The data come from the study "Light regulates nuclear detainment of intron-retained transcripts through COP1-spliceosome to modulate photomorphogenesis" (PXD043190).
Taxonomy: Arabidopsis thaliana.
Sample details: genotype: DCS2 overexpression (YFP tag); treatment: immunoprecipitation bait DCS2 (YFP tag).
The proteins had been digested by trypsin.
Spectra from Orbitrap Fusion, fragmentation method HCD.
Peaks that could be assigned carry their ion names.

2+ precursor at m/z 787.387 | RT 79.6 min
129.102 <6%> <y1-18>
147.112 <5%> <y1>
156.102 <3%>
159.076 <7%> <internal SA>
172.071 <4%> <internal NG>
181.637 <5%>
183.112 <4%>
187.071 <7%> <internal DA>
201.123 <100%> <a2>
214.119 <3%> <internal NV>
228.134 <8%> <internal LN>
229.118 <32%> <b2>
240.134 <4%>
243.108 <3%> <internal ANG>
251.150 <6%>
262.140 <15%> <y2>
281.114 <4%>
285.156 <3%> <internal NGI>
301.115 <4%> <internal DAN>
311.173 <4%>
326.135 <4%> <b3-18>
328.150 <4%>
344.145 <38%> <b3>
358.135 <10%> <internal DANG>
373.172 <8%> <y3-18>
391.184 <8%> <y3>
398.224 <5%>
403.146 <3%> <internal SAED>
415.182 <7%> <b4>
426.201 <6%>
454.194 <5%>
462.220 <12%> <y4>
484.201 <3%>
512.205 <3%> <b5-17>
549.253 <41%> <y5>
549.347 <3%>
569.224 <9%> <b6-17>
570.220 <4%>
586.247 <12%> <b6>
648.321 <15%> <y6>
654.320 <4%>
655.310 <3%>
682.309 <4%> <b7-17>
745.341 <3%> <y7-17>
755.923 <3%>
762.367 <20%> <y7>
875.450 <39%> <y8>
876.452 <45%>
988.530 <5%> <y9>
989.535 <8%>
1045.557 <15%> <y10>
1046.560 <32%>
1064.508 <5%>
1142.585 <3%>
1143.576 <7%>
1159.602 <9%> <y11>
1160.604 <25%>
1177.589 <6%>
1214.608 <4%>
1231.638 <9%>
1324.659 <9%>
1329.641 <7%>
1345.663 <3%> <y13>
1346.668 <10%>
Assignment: DIDANGILNVSAEDK
Match confidence: near certain
Intensity explained: 66%
Bond coverage: 13 of 14
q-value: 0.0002
Measured neutral mass: 1572.759 Da